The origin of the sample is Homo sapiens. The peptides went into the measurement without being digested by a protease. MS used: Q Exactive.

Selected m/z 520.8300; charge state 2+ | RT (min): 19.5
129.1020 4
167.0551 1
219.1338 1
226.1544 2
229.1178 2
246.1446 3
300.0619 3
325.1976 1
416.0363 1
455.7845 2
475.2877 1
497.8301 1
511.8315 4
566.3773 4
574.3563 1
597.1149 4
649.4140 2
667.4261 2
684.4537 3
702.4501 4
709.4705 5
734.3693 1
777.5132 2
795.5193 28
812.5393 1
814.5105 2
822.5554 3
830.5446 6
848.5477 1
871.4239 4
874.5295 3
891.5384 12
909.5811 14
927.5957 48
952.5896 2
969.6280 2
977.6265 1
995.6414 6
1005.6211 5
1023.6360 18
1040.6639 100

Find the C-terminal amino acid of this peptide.
The residue is leucine or isoleucine (L/I).

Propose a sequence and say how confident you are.
APRIKTKNL
Confidence: fairly high, 90%
Could also be: none found

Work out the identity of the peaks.
229.1178 y2-NH3, 246.1446 y2, 325.1976 b3, 475.2877 y4, 511.8315 prec-H2O++, 566.3773 b5, 649.4140 b6-H2O, 667.4261 b6, 777.5132 b7-H2O, 795.5193 b7, 952.5896 y8-NH3, 969.6280 y8, 1040.6639 prec
Likely interfering peptide: IPKKVQKSL, charge 2, m/z 520.84; its peaks: 219.1338 y2, 574.3563 y5, 702.4501 y6, 822.5554 b7, 830.5446 y7, 927.5957 y8